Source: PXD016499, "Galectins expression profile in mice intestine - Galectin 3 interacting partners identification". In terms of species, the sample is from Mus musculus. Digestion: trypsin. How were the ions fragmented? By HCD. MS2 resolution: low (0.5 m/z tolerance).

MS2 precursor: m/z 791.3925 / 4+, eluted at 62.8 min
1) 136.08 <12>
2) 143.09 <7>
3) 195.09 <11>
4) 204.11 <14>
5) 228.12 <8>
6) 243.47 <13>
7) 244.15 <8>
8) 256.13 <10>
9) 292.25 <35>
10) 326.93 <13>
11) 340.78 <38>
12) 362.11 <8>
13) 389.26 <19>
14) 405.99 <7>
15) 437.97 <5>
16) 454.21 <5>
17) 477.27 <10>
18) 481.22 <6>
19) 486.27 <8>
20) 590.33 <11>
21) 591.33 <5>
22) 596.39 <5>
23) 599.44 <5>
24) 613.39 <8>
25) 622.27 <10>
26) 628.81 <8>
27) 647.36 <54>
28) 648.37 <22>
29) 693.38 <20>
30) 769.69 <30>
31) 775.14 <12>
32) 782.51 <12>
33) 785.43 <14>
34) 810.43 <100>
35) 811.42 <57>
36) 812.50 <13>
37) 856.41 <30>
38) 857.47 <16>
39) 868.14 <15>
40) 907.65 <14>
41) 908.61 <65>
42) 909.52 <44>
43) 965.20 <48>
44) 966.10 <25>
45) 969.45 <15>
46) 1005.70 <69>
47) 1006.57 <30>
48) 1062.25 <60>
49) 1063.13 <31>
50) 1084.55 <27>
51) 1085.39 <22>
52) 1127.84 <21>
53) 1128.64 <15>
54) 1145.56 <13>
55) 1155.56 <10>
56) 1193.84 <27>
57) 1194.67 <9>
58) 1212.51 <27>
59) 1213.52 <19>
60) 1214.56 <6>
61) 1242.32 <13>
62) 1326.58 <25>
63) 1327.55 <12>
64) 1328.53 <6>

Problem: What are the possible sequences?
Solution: GHPPPPPPPPDYGPHADSPVLMVYGLDQSK
Estimated probability: 99%

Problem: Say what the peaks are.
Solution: y3 +QSK 362.11; y4 +D 477.27; y5 +L 590.33; y6 +G 647.36; y7 +Y 810.43; y7(2+) 405.99; y8 +V 909.52; y22(2+) 1193.84; y23(2+) +P 1242.32; b2 +GH 195.09; b4 +PP 389.26; b5 +P 486.27; b7(2+) +PP 340.78; b9(2+) +PP 437.97; b18(2+) 907.65; b20(2+) +PV 1005.70; b21(2+) +L 1062.25; b22(2+) +M 1127.84; b23(3+) +V 785.43; b9-H2O 856.41; b3 or b6(2+) 292.25; y19(3+) or b14-H2O(2+) 693.38; imm. Y 136.08; y5 13C 591.33; y6 13C 648.37; y7 13C 811.42; b9-H2O 13C 857.47

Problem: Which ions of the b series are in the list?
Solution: b2, b4, b5, b7, b9, b18, b20, b21, b22 and b23.